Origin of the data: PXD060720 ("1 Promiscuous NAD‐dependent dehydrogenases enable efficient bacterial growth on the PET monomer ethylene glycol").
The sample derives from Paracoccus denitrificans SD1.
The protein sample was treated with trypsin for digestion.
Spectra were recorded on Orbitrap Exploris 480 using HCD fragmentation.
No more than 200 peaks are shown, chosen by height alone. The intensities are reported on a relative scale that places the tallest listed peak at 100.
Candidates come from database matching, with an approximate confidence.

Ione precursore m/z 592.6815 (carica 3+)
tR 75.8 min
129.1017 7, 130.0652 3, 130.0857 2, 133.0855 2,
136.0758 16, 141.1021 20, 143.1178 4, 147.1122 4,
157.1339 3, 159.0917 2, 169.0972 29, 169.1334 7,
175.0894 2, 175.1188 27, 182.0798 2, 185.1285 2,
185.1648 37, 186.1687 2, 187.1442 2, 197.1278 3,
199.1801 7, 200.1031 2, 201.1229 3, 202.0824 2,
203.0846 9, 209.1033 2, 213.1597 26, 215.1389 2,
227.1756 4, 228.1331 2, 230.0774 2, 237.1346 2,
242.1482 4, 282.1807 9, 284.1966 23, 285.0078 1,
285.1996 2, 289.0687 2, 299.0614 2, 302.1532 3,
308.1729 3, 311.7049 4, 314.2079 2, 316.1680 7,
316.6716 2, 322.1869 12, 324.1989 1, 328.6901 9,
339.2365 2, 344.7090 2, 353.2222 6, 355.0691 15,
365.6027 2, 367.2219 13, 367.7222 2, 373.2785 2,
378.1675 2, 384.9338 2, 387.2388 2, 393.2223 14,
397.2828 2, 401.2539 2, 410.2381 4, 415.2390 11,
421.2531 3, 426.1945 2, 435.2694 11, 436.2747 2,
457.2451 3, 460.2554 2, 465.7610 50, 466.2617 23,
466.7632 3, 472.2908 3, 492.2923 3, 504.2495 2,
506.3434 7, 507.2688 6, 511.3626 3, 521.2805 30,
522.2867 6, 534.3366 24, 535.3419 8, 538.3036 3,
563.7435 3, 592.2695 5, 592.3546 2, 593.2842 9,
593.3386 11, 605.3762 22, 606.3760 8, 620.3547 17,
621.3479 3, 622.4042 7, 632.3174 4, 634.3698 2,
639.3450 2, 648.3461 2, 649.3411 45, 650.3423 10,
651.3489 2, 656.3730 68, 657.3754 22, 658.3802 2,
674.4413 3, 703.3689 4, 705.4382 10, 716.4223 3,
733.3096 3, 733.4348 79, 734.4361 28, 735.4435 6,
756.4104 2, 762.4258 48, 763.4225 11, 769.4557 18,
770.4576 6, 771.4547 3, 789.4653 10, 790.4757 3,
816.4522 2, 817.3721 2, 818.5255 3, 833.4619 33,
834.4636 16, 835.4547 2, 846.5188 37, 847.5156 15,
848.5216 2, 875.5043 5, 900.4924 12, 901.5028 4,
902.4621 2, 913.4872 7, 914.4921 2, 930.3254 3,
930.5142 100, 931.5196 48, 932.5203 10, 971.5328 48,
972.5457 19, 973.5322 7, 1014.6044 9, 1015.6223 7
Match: ILAHVAQIPALQQAFR
Probability: 0.99
Also possible: none
Modifications: none
Molecular formula: C82H134N24O20
Theoretical neutral mass: 1775.0206 Da
Error: +1.2 ppm
Matched intensity: 60%
Bonds covered: 13 of 15
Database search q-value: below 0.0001
Source protein: DNA polymerase I (polA, A1B356)
What each peak is: 141.1021 is int PA-CO; 157.1339 is int LA-CO; 169.0972 is int PA; 175.1188 is y1+; 185.1285 is int LA; 199.1801 is a2+; 200.1031 is int AQ; 209.1033 is int AH; 227.1756 is b2+; 237.1346 is int HV; 242.1482 is int QI; 282.1807 is int IPA; 308.1729 is int AHV; 322.1869 is y2+; 367.2219 is b7++; 367.7222 is b7++ isotope; 393.2223 is y3+; 410.2381 is int AQIP; 421.2531 is int LAHV; 435.2694 is b4+; 436.2747 is b4+ isotope; 457.2451 is y8-NH3++; 465.7610 is y8++; 466.2617 is y8++ isotope; 466.7632 is y8++ 2nd isotope; 472.2908 is b9++; 506.3434 is a5+; 521.2805 is y4+; 522.2867 is y4+ isotope; 534.3366 is b5+; 535.3419 is b5+ isotope; 605.3762 is b6+; 606.3760 is b6+ isotope; 632.3174 is y5-NH3+; 649.3411 is y5+; 650.3423 is y5+ isotope; 651.3489 is y5+ 2nd isotope; 705.4382 is a7+; 733.4348 is b7+; 734.4361 is b7+ isotope; 735.4435 is b7+ 2nd isotope; 762.4258 is y6+; 763.4225 is y6+ isotope; 818.5255 is a8+; 833.4619 is y7+; 834.4636 is y7+ isotope; 846.5188 is b8+; 847.5156 is b8+ isotope; 848.5216 is b8+ 2nd isotope; 913.4872 is y8-NH3+; 914.4921 is y8-NH3+ isotope; 930.5142 is y8+; 931.5196 is y8+ isotope; 932.5203 is y8+ 2nd isotope; 1014.6044 is b10+